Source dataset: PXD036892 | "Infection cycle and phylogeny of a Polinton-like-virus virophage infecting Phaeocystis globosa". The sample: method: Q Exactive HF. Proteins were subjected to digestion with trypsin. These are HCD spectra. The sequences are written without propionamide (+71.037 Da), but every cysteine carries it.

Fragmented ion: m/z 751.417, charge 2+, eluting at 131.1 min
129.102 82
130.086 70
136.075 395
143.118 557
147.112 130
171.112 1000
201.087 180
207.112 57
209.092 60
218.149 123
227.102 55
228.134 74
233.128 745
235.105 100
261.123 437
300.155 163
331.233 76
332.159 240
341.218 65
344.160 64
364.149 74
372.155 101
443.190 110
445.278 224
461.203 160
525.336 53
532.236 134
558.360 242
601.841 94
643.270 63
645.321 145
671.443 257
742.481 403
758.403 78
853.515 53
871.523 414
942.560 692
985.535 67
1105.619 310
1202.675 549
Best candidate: VAEPYAEALLNLAK
Est. probability: 0.99
Modifications: none; Formula: C69H112N16O21; Explained intensity: 94%; Bonds covered: 12 of 13; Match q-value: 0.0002; Measured neutral mass: 1500.819 Da; Order not shown by the fragments: V1-A2
What each peak is: y1-H2O at 129.10 | y1-NH3 at 130.09 | imm Y at 136.08 | a2 at 143.12 | y1 at 147.11 | b2 at 171.11 | internal AE at 201.09 | internal YA-CO at 207.11 | internal EP-H2O at 209.09 | y2 at 218.15 | internal EP at 227.10 | internal LN at 228.13 | internal PY-CO at 233.13 | internal YA at 235.11 | internal PY at 261.12 | b3 at 300.16 | y3 at 331.23 | internal PYA at 332.16 | internal LLN at 341.22 | internal YAE at 364.15 | y4 at 445.28 | internal AEPY at 461.20 | internal PYAEA at 532.24 | y5 at 558.36 | y11++ at 601.84 | internal PYAEAL at 645.32 | y6 at 671.44 | y7 at 742.48 | y8-H2O at 853.52 | y8 at 871.52 | y9 at 942.56 | y10 at 1105.62 | y11 at 1202.68